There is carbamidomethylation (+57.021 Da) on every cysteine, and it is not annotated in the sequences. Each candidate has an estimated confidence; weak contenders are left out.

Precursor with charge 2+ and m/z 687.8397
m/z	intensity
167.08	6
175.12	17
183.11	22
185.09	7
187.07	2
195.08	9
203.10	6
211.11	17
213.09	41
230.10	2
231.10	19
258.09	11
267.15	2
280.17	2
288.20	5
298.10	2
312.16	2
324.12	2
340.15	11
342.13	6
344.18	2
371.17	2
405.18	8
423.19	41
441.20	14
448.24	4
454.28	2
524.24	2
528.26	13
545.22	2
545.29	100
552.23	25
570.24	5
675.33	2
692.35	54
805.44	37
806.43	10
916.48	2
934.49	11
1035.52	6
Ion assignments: 175.12 is y1 | 288.20 is y2 | 448.24 is y3 | 545.29 is y4 | 692.35 is y5 | 805.44 is y6 | 934.49 is y7 | 1035.52 is y8 | 211.11 is b2 | 340.15 is b3 | 441.20 is b4 | 570.24 is b5 | 528.26 is y4-NH3 | 675.33 is y5-NH3 | 916.48 is y7-H2O | 423.19 is b4-H2O | 552.23 is b5-H2O | 183.11 is a2 | 312.16 is a3 | 203.10 is int(ET-CO) | 213.09 is int(ET-H2O) | 230.10 is int(PC-CO) | 231.10 is int(ET) | 258.09 is int(PC) | 344.18 is int(TEL) | 371.17 is int(PCL)
ID: (pyro)-QVETELFPCLR (0.99)

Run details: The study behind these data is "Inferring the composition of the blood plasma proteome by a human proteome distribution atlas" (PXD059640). Source species: Homo sapiens. The digestion used trypsin. The instrument in this experiment was Q Exactive; ions were fragmented by HCD.